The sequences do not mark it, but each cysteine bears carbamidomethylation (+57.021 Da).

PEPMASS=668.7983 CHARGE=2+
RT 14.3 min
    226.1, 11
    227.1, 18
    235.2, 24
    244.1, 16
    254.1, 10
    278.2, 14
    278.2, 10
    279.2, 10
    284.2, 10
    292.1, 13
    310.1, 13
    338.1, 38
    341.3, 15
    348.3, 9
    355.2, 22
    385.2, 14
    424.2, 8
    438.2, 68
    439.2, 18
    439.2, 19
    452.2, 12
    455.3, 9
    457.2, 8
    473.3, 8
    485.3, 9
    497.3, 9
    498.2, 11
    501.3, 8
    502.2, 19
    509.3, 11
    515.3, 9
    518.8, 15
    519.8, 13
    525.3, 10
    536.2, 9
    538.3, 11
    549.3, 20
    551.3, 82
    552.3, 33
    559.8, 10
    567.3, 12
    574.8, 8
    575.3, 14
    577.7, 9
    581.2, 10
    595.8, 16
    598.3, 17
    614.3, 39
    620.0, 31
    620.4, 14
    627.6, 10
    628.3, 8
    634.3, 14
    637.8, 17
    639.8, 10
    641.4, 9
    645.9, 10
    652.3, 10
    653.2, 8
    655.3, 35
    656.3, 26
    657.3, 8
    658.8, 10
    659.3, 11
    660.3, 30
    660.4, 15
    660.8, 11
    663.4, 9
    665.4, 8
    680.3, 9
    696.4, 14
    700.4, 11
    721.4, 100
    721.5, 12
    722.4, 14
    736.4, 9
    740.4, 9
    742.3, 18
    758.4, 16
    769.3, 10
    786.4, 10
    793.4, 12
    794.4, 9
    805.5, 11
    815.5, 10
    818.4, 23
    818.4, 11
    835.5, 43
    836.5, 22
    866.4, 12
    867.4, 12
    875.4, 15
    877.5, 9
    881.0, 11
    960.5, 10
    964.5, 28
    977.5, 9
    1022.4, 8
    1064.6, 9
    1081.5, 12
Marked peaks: {"226.1": "b2-H2O", "227.1": "b2-NH3", "244.1": "b2", "278.2": "y2", "355.2": "b3-H2O", "438.2": "y3", "439.2": "y3 isotope", "502.2": "b4", "551.3": "y4", "552.3": "y4 isotope", "598.3": "b5-H2O", "655.3": "b6-H2O", "721.4": "y6", "769.3": "b7-NH3", "786.4": "b7", "818.4": "y7-NH3", "835.5": "y7", "836.5": "y7 isotope", "964.5": "y8"}
Top candidate: ENEENGILCMK [high]
PTMs: only the fixed ones
Elemental formula: C53H89N15O21S2
Theoretical neutral mass: 1335.5799 Da
Mass error: +1.6 ppm
Cleavages seen: 7 of 10
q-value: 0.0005
Measured neutral mass: 1335.582 Da
Order not shown by the fragments: E1-N2, G6-I7, M10-K11

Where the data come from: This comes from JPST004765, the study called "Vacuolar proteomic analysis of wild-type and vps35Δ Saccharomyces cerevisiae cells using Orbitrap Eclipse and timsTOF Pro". Material from Saccharomyces cerevisiae was analysed. The sample: strain: BY4741; material: isolated vacuoles; genotype: vps35 deletion; time: stationary phase. Digested with trypsin. MS2 resolution: low (0.5 m/z tolerance).